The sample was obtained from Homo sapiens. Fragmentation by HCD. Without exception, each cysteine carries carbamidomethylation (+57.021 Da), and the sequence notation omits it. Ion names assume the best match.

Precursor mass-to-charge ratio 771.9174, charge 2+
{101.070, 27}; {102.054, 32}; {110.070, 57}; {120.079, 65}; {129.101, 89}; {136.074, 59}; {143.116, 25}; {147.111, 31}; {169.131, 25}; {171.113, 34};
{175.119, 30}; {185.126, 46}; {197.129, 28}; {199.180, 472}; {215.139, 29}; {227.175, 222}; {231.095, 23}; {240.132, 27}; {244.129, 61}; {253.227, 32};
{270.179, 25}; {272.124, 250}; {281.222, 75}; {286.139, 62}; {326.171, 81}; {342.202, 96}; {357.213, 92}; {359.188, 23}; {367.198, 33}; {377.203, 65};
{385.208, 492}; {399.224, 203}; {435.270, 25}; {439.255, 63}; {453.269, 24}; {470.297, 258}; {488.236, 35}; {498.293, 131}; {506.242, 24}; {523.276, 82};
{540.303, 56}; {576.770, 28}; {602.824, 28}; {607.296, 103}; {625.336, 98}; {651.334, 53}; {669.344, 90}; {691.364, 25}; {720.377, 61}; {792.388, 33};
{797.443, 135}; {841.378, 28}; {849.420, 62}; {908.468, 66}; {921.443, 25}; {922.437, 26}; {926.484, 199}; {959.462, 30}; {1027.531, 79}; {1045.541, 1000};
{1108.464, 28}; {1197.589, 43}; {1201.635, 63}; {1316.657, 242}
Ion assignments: 377.203: y3 +KET, 506.242: y4 +E, 607.296: y5 +T, 720.377: y6 +I, 849.420: y7 +E, 1045.541: y9 +PV, 523.276: y9++, 1201.635: y11 +GV, 1316.657: y12 +D, 227.175: b2 +II, 342.202: b3 +D, 399.224: b4 +G, 498.293: b5 +V, 102.054: y1-H2O, 231.095: y2-H2O, 488.236: y4-H2O, 1027.531: y9-H2O, 199.180: a2, 470.297: a5, 197.129: internal VP, 215.139: internal IT, 272.124: internal DGV, 286.139: internal IDG, 326.171: internal PVE, 385.208: internal IDGV, 439.255: internal PVEI, 540.303: internal PVEIT, 669.344: internal PVEITE
Assignment: IIDGVPVEITEKET
Match probability: 0.99
Elemental formula: C68H115N15O25
Explained intensity: 72%
Source protein: Periostin (POSTN, Q15063)
Residues the ladder does not order: P6-V7, K12-T14